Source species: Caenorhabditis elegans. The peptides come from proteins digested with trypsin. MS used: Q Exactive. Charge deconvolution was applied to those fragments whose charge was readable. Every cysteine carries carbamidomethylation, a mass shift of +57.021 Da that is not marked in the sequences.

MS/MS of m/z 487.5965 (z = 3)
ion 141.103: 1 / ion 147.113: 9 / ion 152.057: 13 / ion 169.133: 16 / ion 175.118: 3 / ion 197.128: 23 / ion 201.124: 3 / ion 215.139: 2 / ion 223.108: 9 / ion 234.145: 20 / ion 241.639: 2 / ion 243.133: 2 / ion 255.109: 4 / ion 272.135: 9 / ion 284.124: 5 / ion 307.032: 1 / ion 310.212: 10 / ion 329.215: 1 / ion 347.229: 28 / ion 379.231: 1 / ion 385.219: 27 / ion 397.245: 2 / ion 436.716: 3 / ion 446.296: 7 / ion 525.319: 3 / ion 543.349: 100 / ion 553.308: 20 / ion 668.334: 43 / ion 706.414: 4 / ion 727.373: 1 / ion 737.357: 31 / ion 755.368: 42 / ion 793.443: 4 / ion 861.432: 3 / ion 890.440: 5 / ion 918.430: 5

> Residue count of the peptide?
It contains 13 residues.

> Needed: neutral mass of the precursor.
(m/z − 1.00728) × 3 = 1459.768 Da.

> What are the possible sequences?
DRLPAN[Deamidated]SYPVLSK (confident)

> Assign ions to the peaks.
y5 at 543.349 | b6 at 668.334 | b7 at 755.368 | b7-H2O at 737.357 | y3 at 347.229 | b3 at 385.219 | internal-PV at 197.128 | b5 at 553.308 | y2 at 234.145 | internal-PV-CO at 169.133 | internal-PVL at 310.212 | b2 at 272.135 | y1 at 147.113 | y4 at 446.296 | b8 at 918.430 | internal-PAN[Deamidated] at 284.124 | a8 at 890.440 | y7 at 793.443 | y6 at 706.414 | b2-NH3 at 255.109 | internal-LS at 201.124 | internal-PVLS at 397.245 | b4++ at 241.639 | y4-NH3++ at 215.139 | y3-H2O at 329.215 | a7 at 727.373

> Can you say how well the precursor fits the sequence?
We calculate m/z 487.5963, so the error is +0.4 ppm.

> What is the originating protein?
Acetyl-CoA carboxylase (pod-2, H2L0M0), residues 1265 to 1277.